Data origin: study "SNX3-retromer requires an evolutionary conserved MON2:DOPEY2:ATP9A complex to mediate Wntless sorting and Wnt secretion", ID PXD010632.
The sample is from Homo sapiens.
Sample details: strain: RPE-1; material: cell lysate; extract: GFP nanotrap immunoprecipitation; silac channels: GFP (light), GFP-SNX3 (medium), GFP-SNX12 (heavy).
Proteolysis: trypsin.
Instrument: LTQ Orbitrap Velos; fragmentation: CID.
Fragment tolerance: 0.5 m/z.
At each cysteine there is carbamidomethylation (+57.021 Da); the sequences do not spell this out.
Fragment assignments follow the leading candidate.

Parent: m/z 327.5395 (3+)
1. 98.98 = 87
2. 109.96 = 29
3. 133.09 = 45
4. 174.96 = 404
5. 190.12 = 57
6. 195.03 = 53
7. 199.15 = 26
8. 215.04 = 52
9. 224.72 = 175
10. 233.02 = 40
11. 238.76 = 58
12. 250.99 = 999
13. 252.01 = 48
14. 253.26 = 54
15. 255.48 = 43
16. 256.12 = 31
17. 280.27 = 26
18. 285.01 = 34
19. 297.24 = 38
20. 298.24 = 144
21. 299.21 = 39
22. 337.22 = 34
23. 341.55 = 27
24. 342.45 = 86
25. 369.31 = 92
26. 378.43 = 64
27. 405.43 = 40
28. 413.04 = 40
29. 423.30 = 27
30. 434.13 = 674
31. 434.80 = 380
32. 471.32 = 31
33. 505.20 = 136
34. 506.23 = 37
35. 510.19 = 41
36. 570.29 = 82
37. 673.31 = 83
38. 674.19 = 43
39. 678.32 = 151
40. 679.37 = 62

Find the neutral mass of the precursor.
Take the m/z, subtract 1.00728, multiply what remains by 3, and you get 979.597 Da.

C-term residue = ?
It is lysine (K).

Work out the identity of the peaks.
133.09 = y1-18, 298.24 = y2, 342.45 = b7^2, 434.13 = y8^2, 471.32 = b5, 510.19 = y4, 678.32 = y6, 679.37 = y6 13C

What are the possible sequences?
IGK[Label:2H(4)]PAPDFK[Label:2H(4)]
Conf.: very strong, 99%

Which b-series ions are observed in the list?
b5 and b7.

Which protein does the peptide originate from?
Peroxiredoxin-2 (PRDX2, P32119), residues 8 to 16.

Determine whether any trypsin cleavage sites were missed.
No missed cleavages.